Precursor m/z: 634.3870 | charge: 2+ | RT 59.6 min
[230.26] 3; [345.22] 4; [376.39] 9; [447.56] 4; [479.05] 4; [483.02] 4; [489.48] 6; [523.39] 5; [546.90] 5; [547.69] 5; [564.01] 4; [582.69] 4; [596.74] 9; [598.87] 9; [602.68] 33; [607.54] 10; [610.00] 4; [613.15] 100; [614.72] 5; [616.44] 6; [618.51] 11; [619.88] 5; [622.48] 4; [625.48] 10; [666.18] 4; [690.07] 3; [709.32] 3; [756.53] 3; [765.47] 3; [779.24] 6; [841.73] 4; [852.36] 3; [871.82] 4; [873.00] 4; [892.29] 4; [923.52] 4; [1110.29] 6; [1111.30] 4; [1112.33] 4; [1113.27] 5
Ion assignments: 376.39: y1, 489.48: y2, 602.68: y3, 765.47: y4, 923.52: y6, 345.22: b1, 625.48: parent-H2O++
Candidates, best first:
1) [TMT6plex]-DASYLLK[TMT6plex]: 99%
Formula: C53[13C]8H100N10[15N]2O16; Share of listed intensity explained: 21%; Bond coverage: 5 of 6; Protein's organism: Homo sapiens; Residues the ladder does not order: A2-S3

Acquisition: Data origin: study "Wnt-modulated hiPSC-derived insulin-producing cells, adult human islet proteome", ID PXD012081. The sample material stems from Homo sapiens. The study tests whether modulating Wnt signalling (WNT3A, WNT4, WNT5A, WNT5B, WNT5A plus WNT5B, or the tankyrase inhibitor G007-LK) helps hiPSC-derived stage 7 insulin-producing cells mature toward adult human islets. Cells from three hiPSC lines at stages S6, S7 day 7, S7 day 14 and Wnt-modulated S7 cells, together with pooled adult human islets, were compared by TMT 11-plex global proteomics. Each LC-MS run is one basic-pH fraction of a multiplexed pool, so each run holds all conditions. Sample conditions: run type: fraction series; material: hiPSC-derived pancreatic endocrine cells and adult pancreatic islets (mixed in TMT pool); extract: basic pH reversed-phase peptide fraction. Digestion of the proteins employed trypsin. These are CID spectra acquired on Orbitrap Fusion. Low-resolution MS/MS; allow 0.5 m/z on fragment masses.